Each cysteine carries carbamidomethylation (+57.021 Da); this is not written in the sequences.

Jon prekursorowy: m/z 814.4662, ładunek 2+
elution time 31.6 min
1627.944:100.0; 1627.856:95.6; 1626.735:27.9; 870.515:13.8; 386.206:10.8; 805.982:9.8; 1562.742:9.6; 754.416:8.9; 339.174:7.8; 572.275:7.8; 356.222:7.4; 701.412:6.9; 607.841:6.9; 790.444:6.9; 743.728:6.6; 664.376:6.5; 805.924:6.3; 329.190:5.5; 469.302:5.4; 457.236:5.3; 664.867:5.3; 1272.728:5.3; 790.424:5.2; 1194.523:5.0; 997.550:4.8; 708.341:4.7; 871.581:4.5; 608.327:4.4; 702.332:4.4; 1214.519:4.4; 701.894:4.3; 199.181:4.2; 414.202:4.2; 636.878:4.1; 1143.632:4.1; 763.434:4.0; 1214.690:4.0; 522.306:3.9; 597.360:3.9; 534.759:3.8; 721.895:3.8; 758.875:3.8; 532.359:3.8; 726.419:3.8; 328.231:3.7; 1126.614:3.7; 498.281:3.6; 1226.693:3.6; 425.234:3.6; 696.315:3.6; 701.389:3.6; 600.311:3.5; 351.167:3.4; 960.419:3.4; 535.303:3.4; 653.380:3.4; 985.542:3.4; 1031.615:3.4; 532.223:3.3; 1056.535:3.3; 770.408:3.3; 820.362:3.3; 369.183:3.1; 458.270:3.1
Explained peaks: b3 at 356.222 | b4 at 469.302 | y10 at 1272.728 | y6 at 790.424 | y11²⁺ iso1 at 701.894 | a2 at 199.181 | b5 at 597.360 | y11²⁺ at 701.389
Sequence: LIELQQLEEEKKK
P(correct): 0.90
Modifications: none; Molecular formula: C72H126N18O24; Calculated monoisotopic mass: 1626.9192 Da; Precursor error: -0.9 ppm; Bonds covered: 5 of 12; Residues whose order the peaks leave open: Q6-L7, E8-K13

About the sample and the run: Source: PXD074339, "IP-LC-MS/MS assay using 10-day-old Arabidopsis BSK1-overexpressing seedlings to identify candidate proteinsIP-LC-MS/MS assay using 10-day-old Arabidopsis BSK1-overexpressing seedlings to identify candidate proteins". Taxon: Arabidopsis thaliana. Recorded for this sample: material: seedlings; time: 10 days; extract: anti-GFP immunoprecipitation. The proteins were cleaved with trypsin. The measurements used timsTOF Pro as the mass spectrometer and CID for fragmentation.